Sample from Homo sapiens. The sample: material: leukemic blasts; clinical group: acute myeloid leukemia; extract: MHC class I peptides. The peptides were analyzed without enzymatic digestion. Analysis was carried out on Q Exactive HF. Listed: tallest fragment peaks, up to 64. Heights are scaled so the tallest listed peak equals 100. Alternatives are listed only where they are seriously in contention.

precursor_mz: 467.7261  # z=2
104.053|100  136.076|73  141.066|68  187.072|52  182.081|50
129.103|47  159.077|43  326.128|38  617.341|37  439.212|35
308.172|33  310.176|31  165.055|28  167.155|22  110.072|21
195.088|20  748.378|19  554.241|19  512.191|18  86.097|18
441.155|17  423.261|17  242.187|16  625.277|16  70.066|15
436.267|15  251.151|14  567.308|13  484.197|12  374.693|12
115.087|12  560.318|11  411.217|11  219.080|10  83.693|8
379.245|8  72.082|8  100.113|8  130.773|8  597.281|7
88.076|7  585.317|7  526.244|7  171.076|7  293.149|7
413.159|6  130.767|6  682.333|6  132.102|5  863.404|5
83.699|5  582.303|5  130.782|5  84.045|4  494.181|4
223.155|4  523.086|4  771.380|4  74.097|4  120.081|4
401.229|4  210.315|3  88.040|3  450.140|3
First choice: ADMGHLKY
Confidence: high
Calculated monoisotopic mass: 933.4378 Da; Precursor error: -0.2 ppm; Intensity explained: 67%; Source protein: Proliferating cell nuclear antigen (PCNA, P12004); Protein's organism: Homo sapiens; Measured neutral mass: 933.438 Da; Order taken from the database: none
Annotated peaks: 86.097 imm L/I | 88.040 imm D | 104.053 imm M | 110.072 imm H | 136.076 imm Y | 159.077 a2 | 182.081 y1 | 187.072 b2 | 195.088 int GH | 223.155 int HL-CO | 242.187 int LK | 251.151 int HL | 293.149 y2-NH3 | 308.172 int GHL | 310.176 y2 | 326.128 int MGH | 374.693 y6^2+ | 379.245 int HLK | 423.261 y3 | 436.267 int GHLK | 439.212 int MGHL | 441.155 int DMGH | 484.197 a5 | 494.181 b5-H2O | 512.191 b5 | 560.318 y4 | 597.281 a6 | 617.341 y5 | 625.277 b6 | 748.378 y6 | 863.404 y7